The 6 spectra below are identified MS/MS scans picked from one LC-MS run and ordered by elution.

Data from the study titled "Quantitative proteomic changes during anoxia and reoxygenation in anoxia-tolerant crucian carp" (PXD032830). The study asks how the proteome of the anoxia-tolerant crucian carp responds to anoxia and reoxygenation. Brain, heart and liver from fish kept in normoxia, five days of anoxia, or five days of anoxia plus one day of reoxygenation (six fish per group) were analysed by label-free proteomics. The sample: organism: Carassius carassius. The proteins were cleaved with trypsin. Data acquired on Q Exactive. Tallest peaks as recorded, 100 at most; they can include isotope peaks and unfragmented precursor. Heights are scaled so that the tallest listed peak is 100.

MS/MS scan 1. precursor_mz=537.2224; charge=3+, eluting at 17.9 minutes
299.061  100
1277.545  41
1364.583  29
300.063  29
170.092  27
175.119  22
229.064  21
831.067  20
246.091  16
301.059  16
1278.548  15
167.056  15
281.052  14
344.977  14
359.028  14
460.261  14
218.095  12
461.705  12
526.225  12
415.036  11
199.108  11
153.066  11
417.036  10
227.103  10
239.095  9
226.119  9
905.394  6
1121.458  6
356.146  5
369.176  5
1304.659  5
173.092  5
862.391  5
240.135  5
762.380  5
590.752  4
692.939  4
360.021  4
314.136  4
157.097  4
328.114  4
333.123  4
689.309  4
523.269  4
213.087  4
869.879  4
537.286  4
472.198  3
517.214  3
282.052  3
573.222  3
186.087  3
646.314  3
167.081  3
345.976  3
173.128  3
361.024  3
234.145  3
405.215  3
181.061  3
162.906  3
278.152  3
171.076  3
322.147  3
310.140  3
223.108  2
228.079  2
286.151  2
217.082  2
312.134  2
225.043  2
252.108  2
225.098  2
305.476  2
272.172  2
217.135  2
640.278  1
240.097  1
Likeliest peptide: NMSPEESEMDRER, 99%
Marked peaks:
175.119 → y1
218.095 → a2
228.079 → b2-H2O
229.064 → b2-NH3
246.091 → b2
286.151 → y2-H2O
314.136 → internal SPE
333.123 → b3
356.146 → internal PEE
460.261 → y3
461.705 → y7^2+
517.214 → y8-H2O^2+
526.225 → y8^2+
590.752 → y9^2+
689.309 → y5-NH3
905.394 → y7-NH3
1277.545 → y10
1278.548 → y10 isotope
1364.583 → y11

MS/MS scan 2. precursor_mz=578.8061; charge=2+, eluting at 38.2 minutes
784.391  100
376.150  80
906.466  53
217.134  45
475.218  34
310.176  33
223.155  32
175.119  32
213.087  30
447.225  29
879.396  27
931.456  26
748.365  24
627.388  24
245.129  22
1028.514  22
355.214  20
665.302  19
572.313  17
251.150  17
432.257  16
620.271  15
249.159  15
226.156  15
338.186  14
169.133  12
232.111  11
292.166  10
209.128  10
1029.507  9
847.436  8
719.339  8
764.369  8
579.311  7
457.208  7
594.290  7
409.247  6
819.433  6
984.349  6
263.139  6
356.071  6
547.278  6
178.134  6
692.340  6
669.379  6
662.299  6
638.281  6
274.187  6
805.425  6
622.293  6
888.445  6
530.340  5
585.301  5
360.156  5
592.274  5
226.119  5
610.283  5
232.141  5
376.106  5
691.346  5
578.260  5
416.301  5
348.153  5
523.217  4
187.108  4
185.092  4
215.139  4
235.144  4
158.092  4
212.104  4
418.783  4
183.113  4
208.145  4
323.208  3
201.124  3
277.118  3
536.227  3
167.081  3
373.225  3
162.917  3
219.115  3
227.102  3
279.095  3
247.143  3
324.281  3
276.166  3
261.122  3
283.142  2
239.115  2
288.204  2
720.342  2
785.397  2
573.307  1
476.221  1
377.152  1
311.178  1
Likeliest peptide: KPFPDYVYK, 99%
Marked peaks:
208.145 → b2-H2O
209.128 → b2-NH3
226.156 → b2
292.166 → y2-H2O
310.176 → y2
311.178 → y2 isotope
355.214 → b3-H2O
360.156 → internal FPD
373.225 → b3
376.150 → internal PDY
377.152 → internal PDY isotope
409.247 → y3
457.208 → internal PFPD
475.218 → internal PDYV
476.221 → internal PDYV isotope
523.217 → internal FPDY
572.313 → y4
585.301 → b5
620.271 → internal PFPDY
638.281 → internal PDYVY
719.339 → internal PFPDYV
720.342 → internal PFPDYV isotope
748.365 → b6
784.391 → y6
785.397 → y6 isotope
847.436 → b7
931.456 → y7
1028.514 → y8

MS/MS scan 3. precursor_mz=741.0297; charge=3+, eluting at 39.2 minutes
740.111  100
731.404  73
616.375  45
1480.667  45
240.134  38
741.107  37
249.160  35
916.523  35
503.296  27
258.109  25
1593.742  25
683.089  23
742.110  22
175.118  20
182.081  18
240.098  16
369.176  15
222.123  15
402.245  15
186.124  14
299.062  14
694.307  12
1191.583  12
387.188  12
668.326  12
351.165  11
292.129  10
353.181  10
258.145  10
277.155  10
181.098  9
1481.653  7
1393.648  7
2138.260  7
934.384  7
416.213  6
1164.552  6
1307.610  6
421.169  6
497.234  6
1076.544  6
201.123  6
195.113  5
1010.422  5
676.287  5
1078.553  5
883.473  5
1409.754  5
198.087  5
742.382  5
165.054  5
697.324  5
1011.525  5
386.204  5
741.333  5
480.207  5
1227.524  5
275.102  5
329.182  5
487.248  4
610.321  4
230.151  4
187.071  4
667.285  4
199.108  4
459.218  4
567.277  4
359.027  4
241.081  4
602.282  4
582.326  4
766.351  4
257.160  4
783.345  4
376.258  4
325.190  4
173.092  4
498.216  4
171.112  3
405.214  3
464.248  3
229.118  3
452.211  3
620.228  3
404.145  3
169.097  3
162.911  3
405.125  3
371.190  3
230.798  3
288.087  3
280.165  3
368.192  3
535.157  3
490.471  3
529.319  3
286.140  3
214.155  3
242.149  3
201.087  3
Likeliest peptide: EKEQILSSDDC(cam)GKDLTGAVR, 99%
Marked peaks:
171.112 → internal AV
175.118 → y1
186.124 → internal GK
201.123 → internal LS
214.155 → internal QI-CO
229.118 → internal DL
230.151 → a2
240.098 → internal EQ-H2O
240.134 → b2-H2O
242.149 → internal QI
257.160 → y2-NH3
258.109 → internal EQ
258.145 → b2
329.182 → internal TGAV
353.181 → internal EQI-H2O
368.192 → internal KEQ-H2O
369.176 → b3-H2O
371.190 → internal EQI
386.204 → internal KEQ
387.188 → b3
402.245 → y4
405.125 → internal SSDD
497.234 → b4-H2O
498.216 → b4-NH3
503.296 → y5
610.321 → b5-H2O
616.375 → y6
697.324 → y13^2+
731.404 → y7
916.523 → y9
1076.544 → y10
1191.583 → y11
1393.648 → y13
1480.667 → y14
1593.742 → y15

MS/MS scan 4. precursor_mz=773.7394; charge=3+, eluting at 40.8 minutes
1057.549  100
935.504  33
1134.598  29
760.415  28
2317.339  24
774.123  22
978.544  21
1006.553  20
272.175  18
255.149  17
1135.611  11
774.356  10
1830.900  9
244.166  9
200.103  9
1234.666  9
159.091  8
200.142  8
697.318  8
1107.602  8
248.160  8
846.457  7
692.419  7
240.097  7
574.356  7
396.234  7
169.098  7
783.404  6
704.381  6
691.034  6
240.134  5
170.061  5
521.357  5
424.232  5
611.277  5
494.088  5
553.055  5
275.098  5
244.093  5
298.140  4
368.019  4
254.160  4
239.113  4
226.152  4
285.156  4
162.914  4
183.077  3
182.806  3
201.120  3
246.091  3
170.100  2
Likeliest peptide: AAPRPGGIGSAAQQPAEGENVLTK, 90%
Marked peaks:
169.098 → internal AP
170.100 → internal AP isotope
200.103 → internal AQ
240.134 → b3
244.093 → internal EN
248.160 → y2
254.160 → internal PR
285.156 → internal GGIG
298.140 → internal PAE
396.234 → b4
574.356 → y5
760.415 → y7
846.457 → b10-H2O
935.504 → b11
978.544 → a12
1006.553 → b12
1057.549 → y10
1134.598 → b13
1135.611 → b13 isotope

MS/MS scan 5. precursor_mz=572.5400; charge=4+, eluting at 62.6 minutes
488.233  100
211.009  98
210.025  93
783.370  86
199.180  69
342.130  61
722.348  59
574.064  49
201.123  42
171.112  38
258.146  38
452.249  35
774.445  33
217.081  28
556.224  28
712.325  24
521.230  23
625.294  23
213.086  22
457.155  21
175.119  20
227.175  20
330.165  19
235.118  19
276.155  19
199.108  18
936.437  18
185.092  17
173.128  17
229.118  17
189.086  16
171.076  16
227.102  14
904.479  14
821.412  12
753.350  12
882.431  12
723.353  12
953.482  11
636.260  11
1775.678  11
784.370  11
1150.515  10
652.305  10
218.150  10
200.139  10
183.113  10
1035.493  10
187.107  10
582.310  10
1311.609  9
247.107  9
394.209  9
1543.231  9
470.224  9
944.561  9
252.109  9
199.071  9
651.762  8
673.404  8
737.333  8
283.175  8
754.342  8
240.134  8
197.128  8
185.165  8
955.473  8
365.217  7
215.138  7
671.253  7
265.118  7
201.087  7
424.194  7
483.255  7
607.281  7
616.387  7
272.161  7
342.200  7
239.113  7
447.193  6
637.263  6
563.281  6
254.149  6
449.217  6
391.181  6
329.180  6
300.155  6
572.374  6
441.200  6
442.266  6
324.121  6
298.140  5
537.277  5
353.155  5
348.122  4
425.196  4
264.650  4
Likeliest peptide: AVTDLANHTPGKEAVAMESFAK, 90%
Marked peaks:
171.112 → b2
183.113 → y3^2+
200.139 → y2-H2O
201.123 → y2-NH3
218.150 → y2
254.149 → b3-H2O
272.161 → b3
365.217 → y3
452.249 → y4
563.281 → y5-H2O
712.325 → y6
783.370 → y7
784.370 → y7 isotope
882.431 → y8
936.437 → y9-NH3
953.482 → y9
1035.493 → b20^2+
Likely also present: LLDPEDVDVPHPDEK (3+, m/z 573.28): b2 227.175, y2 276.155, b3 342.200, y3 391.181, y4 488.233, y5 625.294, y6 722.348, y7 821.412

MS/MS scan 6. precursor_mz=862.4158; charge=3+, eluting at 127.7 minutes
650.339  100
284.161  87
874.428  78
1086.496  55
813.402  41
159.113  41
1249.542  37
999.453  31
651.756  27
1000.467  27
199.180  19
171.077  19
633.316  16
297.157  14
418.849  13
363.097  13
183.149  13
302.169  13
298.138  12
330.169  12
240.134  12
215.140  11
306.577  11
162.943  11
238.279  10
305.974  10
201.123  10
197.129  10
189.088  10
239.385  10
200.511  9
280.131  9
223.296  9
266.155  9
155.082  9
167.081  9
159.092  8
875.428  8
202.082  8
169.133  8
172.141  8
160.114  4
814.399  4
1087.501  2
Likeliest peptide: STLINSLFLTDMYSGEYPGPSHR, 90%
Marked peaks:
155.082 → internal PG
171.077 → b2-H2O
189.088 → b2
197.129 → internal TL-H2O
201.123 → internal SL
202.082 → internal NS
215.140 → internal TL
284.161 → b3-H2O
302.169 → b3
330.169 → internal LTD
633.316 → y6-NH3
650.339 → y6
813.402 → y7
814.399 → y7 isotope
999.453 → y9
1086.496 → y10
1087.501 → y10 isotope
1249.542 → y11